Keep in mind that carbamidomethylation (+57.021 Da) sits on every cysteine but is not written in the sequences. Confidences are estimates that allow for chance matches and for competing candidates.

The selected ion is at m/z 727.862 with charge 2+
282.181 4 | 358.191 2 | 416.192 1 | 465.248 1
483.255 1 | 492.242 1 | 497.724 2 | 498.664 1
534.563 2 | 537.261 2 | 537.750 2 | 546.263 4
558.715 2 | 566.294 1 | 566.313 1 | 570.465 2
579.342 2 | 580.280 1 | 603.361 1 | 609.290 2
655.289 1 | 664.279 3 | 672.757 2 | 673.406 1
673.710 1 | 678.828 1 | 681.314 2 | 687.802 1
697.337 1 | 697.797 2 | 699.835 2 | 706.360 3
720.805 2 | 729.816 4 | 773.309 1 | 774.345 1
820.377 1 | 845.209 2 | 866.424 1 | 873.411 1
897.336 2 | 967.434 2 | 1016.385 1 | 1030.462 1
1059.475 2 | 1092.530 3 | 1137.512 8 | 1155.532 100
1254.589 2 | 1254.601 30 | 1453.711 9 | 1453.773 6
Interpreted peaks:
m/z 282.181: b3-H2O
m/z 609.290: y5
m/z 873.411: y7
m/z 1137.512: y10-H2O
m/z 1155.532: y10
m/z 1254.601: y11
Best hit: VTVPGQTYDVTM(ox)K, probability 90%
Modifications: oxidation on M12 | Chemical formula: C63H103N15O22S | Bond coverage: 4 of 12 | From protein: TonB-dependent receptor (CCNA_01021, A0A0H3C6A4) | Residues: 673-685 | Precursor neutral mass: 1453.709 Da | Order taken from the database: V1-T2, P4-Q6, T7-Y8, D9-K13

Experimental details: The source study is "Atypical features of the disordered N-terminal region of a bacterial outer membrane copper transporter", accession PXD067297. The sample was sourced from Caulobacter vibrioides NA1000. Conditions of this sample: strain: NA1000; medium: PYE. Proteolysis was carried out with trypsin. Instrument | timsTOF Pro.